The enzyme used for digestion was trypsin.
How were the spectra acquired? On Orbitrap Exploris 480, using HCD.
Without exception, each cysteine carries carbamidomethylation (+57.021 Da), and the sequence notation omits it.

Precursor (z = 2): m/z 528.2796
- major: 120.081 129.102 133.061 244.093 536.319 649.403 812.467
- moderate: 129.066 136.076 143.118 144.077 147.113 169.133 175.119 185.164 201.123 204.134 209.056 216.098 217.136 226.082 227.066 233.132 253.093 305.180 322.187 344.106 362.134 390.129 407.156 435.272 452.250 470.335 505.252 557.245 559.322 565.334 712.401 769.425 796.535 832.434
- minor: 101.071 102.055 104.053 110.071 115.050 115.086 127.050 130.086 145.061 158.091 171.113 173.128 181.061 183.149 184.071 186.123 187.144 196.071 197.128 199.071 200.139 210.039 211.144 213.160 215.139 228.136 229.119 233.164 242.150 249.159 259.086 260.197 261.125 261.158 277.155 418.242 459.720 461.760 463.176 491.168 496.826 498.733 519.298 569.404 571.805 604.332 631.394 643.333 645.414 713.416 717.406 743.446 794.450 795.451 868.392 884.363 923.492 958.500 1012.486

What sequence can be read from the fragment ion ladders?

With a charge of 2+, the precursor at m/z 528.2796 amounts to 1054.545 Da as a neutral molecule.

Stepping through the y ions from the C-terminus, beginning from water plus a proton (19.018):
y1 175.119: +156.101 = R
y2 322.187: +147.068 = F
y3 435.272: +113.085 = L/I
y4 536.319: +101.047 = T
y5 649.403: +113.084 = L/I
y6 812.467: +163.064 = Y
From the last y ion to the whole peptide (MH+): 243.08 = a gap that fits D + Q, or E + N, or G + W (order open)

We read the b series from the N-terminus, starting from a proton (1.007):
b2 244.093: +243.086 = a gap that fits D + Q, or E + N, or G + W (order open)
b3 407.156: +163.063 = Y

That gives [243.086 Da]YLTLFR; these steps do not settle the rest. L is written for L/I.

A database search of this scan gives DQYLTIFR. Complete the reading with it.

243.086 = DQ (calculated 243.086)
Peptide mass: 1054.545 Da (calculated).

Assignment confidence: 0.99
Peak assignments: y1 at 175.119, y2 at 322.187, y3 at 435.272, y4 at 536.319, y5 at 649.403, y6 at 812.467, b2 at 244.093, b3 at 407.156, y1-17 at 158.091, y3-17 at 418.242, y4-17 at 519.298, y5-18 at 631.394, y6-18 at 794.450, y7-17 at 923.492, y7-18^2 at 461.760, b2-18 at 226.082, b2-17 at 227.066, b3-17 at 390.129, a2 at 216.098, int. LT-28 at 187.144, int. LT-18 at 197.128, int. LT at 215.139, int. IF-28 at 233.164, int. YL-28 at 249.159, int. IF at 261.158, int. YL at 277.155, Q immonium at 101.071, F immonium at 120.081, Y immonium at 136.076
Likely co-fragmented peptide: GTHFNPVDLVCAVR, charge 3, m/z 528.94; its peaks: y4 at 505.252, b5 at 557.245, y6 at 717.406, y7 at 832.434, b8 at 868.392